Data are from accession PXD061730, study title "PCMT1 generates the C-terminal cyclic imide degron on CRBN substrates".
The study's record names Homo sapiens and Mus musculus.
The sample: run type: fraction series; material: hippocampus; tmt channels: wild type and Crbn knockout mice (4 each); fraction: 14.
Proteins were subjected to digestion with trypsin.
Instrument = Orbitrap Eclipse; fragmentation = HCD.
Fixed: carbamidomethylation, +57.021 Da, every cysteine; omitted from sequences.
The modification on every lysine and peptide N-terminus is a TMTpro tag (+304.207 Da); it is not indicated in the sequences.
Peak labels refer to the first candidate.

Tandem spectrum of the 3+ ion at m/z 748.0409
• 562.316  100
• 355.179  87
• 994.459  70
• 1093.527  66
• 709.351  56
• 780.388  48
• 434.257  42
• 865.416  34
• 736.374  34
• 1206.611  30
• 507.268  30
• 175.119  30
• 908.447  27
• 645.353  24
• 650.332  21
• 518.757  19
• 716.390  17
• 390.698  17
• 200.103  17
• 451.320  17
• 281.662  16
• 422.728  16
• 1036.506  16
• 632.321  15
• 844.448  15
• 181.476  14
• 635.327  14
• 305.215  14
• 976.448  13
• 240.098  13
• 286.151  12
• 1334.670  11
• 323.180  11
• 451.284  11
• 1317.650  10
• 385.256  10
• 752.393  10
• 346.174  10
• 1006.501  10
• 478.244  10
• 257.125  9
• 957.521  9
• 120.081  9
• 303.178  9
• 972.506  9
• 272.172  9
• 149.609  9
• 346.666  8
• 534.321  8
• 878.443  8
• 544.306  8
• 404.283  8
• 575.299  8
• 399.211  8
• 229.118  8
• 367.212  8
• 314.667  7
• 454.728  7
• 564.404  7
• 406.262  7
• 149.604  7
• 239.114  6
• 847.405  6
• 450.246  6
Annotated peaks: 175.119: y1, 303.178: y2, 450.246: y3, 507.268: y4, 635.327: y5, 736.374: y6, 865.416: y7, 994.459: y8, 1093.527: y9, 1206.611: y10, 1334.670: y11, 434.257: b1, 562.316: b2, 709.351: b3, 780.388: b4, 908.447: b5, 1036.506: b6, 286.151: y2-NH3, 847.405: y7-H2O, 976.448: y8-H2O, 1317.650: y11-NH3, 544.306: b2-H2O, 645.353: b3-CH4SO, 716.390: b4-CH4SO, 844.448: b5-CH4SO, 972.506: b6-CH4SO, 406.262: a1, 534.321: a2, 752.393: a4, 200.103: int. AQ, 229.118: int. VE, 257.125: int. QQ, 120.081: immonium F, 305.215: tag ion
Sequence: EQM[+15.9949]AQQLVEETQGFQR
Estimated probability: 99%
Modifications: oxidation on M3
Elemental formula: C88[13C]7H153N25[15N]2O33S
Mass error: -0.5 ppm
Taxon: Mus musculus
Order taken from the database: none